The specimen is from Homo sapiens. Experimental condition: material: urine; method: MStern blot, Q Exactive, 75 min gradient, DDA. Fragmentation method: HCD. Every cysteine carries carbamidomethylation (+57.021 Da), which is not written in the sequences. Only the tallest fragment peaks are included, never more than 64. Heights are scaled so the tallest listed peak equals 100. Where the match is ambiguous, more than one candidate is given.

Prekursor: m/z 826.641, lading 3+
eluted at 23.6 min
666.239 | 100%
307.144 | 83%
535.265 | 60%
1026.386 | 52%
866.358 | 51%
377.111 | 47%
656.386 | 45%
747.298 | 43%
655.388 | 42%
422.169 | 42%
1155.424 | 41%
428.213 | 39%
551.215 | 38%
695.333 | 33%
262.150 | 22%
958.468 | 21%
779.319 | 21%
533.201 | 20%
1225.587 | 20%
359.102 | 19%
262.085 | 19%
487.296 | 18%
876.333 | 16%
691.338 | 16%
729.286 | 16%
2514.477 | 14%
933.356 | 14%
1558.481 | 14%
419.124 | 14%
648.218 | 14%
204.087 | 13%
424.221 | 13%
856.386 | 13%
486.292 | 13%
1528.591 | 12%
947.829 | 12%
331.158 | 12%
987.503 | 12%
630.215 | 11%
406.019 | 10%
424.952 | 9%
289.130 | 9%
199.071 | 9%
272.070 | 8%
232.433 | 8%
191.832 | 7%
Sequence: CTDPSSVEGTCEECSIDEDCK
Probability: 99%
Lower-ranked matches: none
PTMs: only the fixed ones
Molecular formula: C93H148N26O45S4
Calculated monoisotopic mass: 2476.8975 Da
Explained intensity: 57%
Source protein: Uromodulin (UMOD, P07911)
Protein positions: 287-307
Protein's organism: Homo sapiens
Precursor neutral mass: 2476.901 Da
Residues whose order the peaks leave open: C1-T2, P4-S6, T10-E12, C20-K21
Marked peaks:
y2+ +CK: 307.144
y3+ +D: 422.169
y4+ +E: 551.215
y5+ +D: 666.239
y6+ +I: 779.319
y7+ +S: 866.358
y8+ +C: 1026.386
y9+ +E: 1155.424
b2+ +CT: 262.085
b3+ +D: 377.111
b6+ +PSS: 648.218
b7+ +V: 747.298
b8+ +E: 876.333
b9+ +G: 933.356
y2-H2O+: 289.130
y4-H2O+: 533.201
b3-H2O+: 359.102
b6-H2O+: 630.215
b7-H2O+: 729.286
CEE internal: 419.124